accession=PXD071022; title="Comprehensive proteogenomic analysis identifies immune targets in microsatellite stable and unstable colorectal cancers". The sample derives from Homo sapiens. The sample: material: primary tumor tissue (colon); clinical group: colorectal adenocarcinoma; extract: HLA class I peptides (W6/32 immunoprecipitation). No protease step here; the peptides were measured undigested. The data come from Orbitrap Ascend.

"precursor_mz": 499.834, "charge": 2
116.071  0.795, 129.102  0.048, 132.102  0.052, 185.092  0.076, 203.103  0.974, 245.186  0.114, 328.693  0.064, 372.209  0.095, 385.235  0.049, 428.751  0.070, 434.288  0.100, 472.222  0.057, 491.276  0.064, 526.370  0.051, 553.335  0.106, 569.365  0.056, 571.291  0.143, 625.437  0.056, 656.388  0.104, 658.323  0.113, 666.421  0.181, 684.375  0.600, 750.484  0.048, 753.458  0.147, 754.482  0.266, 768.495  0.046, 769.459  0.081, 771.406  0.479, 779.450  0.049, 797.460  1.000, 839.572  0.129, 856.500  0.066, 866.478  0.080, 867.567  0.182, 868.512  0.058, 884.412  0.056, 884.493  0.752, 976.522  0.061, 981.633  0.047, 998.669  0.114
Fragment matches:
y1: 132.10
y2: 245.19
b5: 526.37
b6: 625.44
b7: 754.48
b8: 867.57
b8^2+: 434.29
a8: 839.57
Leading candidate: KAKVVVELI [0.90]
Explained intensity: 12%
Cleavages seen: 4 of 8
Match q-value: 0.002
Protein: TERF1-interacting nuclear factor 2 (TINF2, Q9BSI4)
Protein positions: 62-70
Taxon: Homo sapiens